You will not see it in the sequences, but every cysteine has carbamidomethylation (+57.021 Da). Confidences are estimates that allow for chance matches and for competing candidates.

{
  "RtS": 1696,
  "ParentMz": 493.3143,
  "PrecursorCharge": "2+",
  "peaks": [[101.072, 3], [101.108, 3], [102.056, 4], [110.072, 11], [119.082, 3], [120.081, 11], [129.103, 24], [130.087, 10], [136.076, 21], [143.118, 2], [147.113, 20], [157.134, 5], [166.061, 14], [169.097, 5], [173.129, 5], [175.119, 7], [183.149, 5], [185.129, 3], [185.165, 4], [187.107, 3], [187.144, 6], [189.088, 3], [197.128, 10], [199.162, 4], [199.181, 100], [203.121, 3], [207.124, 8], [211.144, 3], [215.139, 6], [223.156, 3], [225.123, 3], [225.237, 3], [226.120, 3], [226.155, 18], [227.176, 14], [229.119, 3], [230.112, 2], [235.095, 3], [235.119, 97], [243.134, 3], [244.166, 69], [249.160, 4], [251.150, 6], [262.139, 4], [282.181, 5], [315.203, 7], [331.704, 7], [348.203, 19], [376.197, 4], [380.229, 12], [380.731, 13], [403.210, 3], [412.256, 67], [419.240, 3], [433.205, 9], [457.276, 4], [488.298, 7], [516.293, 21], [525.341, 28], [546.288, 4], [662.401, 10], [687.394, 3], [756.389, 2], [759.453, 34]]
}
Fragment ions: 101.108 is imm. K | 110.072 is imm. H | 129.103 is y1-H2O | 130.087 is y1-NH3 | 147.113 is y1 | 169.097 is int. PA | 183.149 is int. IP-CO | 199.181 is a2 | 207.124 is int. PH-CO | 211.144 is int. IP | 223.156 is int. HL-CO | 226.155 is y2-H2O | 227.176 is b2 | 235.119 is int. PH | 244.166 is y2 | 251.150 is int. HL | 282.181 is int. LPA | 315.203 is y3 | 331.704 is y6++ | 348.203 is int. IPH | 380.229 is y7++ | 412.256 is y4 | 419.240 is int. HLPA | 516.293 is int. PHLPA | 525.341 is y5 | 662.401 is y6 | 759.453 is y7
Suggested sequence: IIPHLPAPK
P(correct): 0.99
Modified residues: none | Chemical formula: C48H80N12O10 | Calculated mass: 984.6120 Da | Precursor error: +2.0 ppm | Bond coverage: 7 of 8 | Measured neutral mass: 984.614 Da

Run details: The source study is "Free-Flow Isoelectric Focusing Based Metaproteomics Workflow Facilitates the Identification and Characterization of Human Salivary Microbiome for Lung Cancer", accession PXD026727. The sample was digested using trypsin. Tandem mass spectra were obtained on Q Exactive Plus by means of HCD fragmentation.